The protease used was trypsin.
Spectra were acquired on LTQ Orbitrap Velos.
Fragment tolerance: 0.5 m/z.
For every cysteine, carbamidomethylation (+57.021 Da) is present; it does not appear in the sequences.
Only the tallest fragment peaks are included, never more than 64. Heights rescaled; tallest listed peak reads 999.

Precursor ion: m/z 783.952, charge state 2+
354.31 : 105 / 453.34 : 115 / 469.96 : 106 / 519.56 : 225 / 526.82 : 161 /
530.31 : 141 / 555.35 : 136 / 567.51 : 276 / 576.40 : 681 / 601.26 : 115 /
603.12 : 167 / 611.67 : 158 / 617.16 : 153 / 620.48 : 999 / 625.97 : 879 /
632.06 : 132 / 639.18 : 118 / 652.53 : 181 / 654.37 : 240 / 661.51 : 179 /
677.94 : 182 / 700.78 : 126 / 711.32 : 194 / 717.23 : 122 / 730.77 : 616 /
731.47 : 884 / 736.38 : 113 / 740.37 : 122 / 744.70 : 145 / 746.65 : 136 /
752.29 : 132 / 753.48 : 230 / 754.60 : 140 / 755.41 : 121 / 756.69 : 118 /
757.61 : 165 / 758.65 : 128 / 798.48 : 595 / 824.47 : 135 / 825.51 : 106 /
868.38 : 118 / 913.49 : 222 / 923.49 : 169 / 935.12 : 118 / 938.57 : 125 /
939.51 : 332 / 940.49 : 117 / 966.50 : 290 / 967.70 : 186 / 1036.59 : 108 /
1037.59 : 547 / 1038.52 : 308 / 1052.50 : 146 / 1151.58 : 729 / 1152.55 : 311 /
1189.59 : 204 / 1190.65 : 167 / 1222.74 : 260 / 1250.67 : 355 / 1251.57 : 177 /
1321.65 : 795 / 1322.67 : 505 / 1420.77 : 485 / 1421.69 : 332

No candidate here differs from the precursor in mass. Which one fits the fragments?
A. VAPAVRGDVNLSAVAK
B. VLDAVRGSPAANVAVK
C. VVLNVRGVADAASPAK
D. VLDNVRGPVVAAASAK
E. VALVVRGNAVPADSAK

Selected: B, VLDAVRGSPAANVAVK.

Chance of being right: 99%
Fragment assignments: 530.31 [y5], 601.26 [y6], 913.49 [y10], 620.48 [y13 2+], 677.94 [y14 2+], 654.37 [b6], 711.32 [b7], 798.48 [b8], 966.50 [b10], 1037.59 [b11], 1151.58 [b12], 576.40 [b12 2+], 1250.67 [b13], 625.97 [b13 2+], 1321.65 [b14], 661.51 [b14 2+], 1420.77 [b15], 938.57 [a10], 1038.52 [b11 M+1], 1152.55 [b12 M+1], 1251.57 [b13 M+1], 1322.67 [b14 M+1], 1421.69 [b15 M+1]